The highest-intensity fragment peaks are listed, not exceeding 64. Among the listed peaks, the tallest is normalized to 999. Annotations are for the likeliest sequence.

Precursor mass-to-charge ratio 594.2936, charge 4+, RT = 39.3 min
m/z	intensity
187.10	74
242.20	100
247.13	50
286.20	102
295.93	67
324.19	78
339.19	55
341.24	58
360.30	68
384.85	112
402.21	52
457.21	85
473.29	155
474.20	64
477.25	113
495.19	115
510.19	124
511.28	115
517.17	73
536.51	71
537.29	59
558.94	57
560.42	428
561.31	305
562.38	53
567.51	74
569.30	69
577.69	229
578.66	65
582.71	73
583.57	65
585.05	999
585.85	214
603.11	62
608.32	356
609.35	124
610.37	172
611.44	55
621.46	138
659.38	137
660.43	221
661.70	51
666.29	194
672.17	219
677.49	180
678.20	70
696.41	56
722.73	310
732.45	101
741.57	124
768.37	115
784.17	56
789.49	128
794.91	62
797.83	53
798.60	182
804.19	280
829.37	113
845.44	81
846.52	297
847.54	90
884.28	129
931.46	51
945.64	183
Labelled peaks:
m/z 577.69: y10^2+
m/z 621.46: y11^2+
m/z 672.17: y12^2+
m/z 804.19: y14^2+
m/z 884.28: y15^2+
m/z 495.19: b5
m/z 608.32: b6
m/z 768.37: b7
m/z 384.85: b7^2+
m/z 931.46: b8
m/z 567.51: b10^2+
m/z 659.38: b12^2+
m/z 789.49: y7-H2O
m/z 477.25: b5-H2O
m/z 722.73: y13^2+ or y19^3+
Assignment: HAQGTIC[Carbamidomethyl]YTTSPIHTPESFVK
Assignment confidence: confident, 99%
Other candidates: none
PTMs: carbamidomethylation on C7
Elemental formula: C105H160N28O33S
Monoisotopic mass: 2373.1423 Da
Bonds covered: 8 of 20
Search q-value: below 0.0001
From protein: Oxaloacetate decarboxylase (H641_04583, U1FCV3)
Protein's organism: Cutibacterium granulosum
Neutral mass: 2373.145 Da
Order taken from the database: H1-T5, I13-K21

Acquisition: The sample was taken from Cutibacterium granulosum DSM 20700. Protein cleavage by trypsin. Acquisition: CID on Orbitrap Fusion Lumos. Expect fragment mass errors of up to 0.5 m/z.